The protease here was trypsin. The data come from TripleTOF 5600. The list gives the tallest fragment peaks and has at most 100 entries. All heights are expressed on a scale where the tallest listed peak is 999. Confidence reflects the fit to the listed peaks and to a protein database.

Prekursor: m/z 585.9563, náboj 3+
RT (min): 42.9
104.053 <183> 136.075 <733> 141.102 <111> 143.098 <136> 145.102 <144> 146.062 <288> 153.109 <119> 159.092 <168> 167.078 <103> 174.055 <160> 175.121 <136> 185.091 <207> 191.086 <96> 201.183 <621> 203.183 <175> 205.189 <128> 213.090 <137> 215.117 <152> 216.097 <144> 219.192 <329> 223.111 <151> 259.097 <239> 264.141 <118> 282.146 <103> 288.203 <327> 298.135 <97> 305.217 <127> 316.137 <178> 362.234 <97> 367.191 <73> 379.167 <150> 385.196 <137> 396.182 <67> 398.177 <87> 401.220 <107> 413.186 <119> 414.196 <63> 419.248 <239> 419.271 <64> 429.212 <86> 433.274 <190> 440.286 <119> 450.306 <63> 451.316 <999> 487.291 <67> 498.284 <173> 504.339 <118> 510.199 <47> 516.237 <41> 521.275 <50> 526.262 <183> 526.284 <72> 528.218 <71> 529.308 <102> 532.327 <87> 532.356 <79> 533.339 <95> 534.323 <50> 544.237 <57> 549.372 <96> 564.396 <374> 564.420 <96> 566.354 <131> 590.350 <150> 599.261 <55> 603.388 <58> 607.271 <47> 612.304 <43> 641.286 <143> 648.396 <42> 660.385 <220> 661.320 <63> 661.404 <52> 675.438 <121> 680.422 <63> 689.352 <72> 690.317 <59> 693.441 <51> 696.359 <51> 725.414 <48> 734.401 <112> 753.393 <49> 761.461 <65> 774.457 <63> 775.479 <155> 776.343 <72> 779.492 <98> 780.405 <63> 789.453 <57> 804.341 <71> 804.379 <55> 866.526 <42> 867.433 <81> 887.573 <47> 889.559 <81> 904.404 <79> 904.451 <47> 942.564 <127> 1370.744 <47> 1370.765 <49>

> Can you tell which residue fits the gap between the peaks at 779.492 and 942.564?
Observed difference: 163.072. Matching residue: tyrosine (Y). Residue mass: 163.063.

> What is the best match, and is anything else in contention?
{"[Acetyl]-MDPPSMLYSQLK[iTRAQ8plex]": 0.99}

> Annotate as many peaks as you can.
451.316 -> y1 | 136.075 -> immonium Y | 564.396 -> y2 | 146.062 -> a1 | 104.053 -> immonium M | 942.564 -> y5 | 675.438 -> y3-17 | 413.186 -> int(PPSM) | 734.401 -> y10(2+) | 282.146 -> int(PPS) | 779.492 -> y4 | 1370.765 -> y9 | 725.414 -> y10-18(2+)

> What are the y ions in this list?
y1, y2, y4, y5, y9 and y10.